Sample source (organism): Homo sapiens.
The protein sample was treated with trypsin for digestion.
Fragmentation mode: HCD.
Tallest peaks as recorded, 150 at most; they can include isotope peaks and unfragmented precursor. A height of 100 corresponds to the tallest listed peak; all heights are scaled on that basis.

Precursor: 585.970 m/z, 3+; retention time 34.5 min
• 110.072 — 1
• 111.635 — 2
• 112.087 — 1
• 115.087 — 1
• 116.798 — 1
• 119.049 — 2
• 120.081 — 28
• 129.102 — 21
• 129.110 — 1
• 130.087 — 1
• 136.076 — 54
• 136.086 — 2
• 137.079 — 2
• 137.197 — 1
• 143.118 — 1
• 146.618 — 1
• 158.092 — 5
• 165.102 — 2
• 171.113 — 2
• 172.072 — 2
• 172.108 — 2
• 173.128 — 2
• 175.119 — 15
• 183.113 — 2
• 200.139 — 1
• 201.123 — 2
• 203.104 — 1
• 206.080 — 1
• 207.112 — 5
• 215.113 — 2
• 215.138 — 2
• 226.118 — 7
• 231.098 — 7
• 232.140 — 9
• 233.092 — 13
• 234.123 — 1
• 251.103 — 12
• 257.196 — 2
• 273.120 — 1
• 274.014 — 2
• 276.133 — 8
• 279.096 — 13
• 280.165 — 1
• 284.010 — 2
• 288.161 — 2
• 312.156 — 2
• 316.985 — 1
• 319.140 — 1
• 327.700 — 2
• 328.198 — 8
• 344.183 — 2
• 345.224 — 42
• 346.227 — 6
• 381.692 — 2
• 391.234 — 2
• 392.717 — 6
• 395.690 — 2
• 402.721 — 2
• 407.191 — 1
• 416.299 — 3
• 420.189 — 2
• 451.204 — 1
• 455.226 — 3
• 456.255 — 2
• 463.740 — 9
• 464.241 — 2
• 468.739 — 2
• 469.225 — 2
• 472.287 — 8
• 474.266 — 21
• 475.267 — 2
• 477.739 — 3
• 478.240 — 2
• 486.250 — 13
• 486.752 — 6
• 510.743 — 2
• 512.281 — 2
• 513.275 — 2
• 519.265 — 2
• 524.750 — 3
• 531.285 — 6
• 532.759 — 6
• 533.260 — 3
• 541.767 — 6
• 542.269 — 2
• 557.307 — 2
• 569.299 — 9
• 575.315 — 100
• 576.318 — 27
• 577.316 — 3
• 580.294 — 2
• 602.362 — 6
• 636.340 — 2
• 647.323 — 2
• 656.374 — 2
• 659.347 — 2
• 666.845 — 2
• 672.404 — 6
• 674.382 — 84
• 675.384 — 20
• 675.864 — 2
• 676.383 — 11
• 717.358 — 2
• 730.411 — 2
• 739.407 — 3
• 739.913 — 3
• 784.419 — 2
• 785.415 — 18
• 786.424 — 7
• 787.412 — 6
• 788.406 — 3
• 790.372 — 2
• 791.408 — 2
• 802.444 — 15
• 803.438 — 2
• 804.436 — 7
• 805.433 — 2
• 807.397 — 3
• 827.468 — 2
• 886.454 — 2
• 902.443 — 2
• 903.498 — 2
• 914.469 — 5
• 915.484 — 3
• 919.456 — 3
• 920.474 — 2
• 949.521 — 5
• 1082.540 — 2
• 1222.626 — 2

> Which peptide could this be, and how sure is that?
YDKKTGNFQVTELGR (secure, 99%)

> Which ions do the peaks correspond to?
175.119 (y1), 232.140 (y2), 345.224 (y3), 474.266 (y4), 575.315 (y5), 288.161 (y5²⁺), 674.382 (y6), 802.444 (y7), 949.521 (y8), 739.407 (y13²⁺), 279.096 (b2), 407.191 (b3), 636.340 (b5), 807.397 (b7), 477.739 (b8²⁺), 1082.540 (b9), 541.767 (b9²⁺), 791.408 (b14²⁺), 158.092 (y1-NH3), 215.113 (y2-NH3), 328.198 (y3-NH3), 456.255 (y4-H2O), 557.307 (y5-H2O), 656.374 (y6-H2O), 785.415 (y7-NH3), 392.717 (y7-H2O²⁺), 666.845 (y12-NH3²⁺), 730.411 (y13-H2O²⁺), 790.372 (b7-NH3), 395.690 (b7-NH3²⁺), 468.739 (b8-H2O²⁺), 469.225 (b8-NH3²⁺), 532.759 (b9-H2O²⁺), 251.103 (a2), 580.294 (prec-NH3³⁺), 143.118 (internal LG-CO), 171.113 (internal LG), 172.072 (internal GN), 173.128 (internal VT-CO), 183.113 (internal VT-H2O), 201.123 (internal VT), 203.104 (internal TE-CO), 231.098 (internal TE), 257.196 (internal KK), 273.120 (internal TGN), 276.133 (internal FQ), 319.140 (internal GNF), 344.183 (internal TEL), 420.189 (internal TGNF), 112.087 (imm. R-NH3), 120.081 (imm. F), 136.076 (imm. Y), 137.079 (imm. Y 13C), 346.227 (y3 13C), 475.267 (y4 13C), 478.240 (b8²⁺ 13C), 533.260 (b9-H2O²⁺ 13C), 542.269 (b9²⁺ 13C), 576.318 (y5 13C), 577.316 (y5 13C2), 675.384 (y6 13C), 676.383 (y6 13C2), 739.913 (y13²⁺ 13C), 786.424 (y7-NH3 13C)

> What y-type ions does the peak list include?
y1, y2, y3, y4, y5, y6, y7, y8 and y13.

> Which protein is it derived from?
U5 small nuclear ribonucleoprotein 200 kDa helicase (SNRNP200, O75643), residues 972 to 986.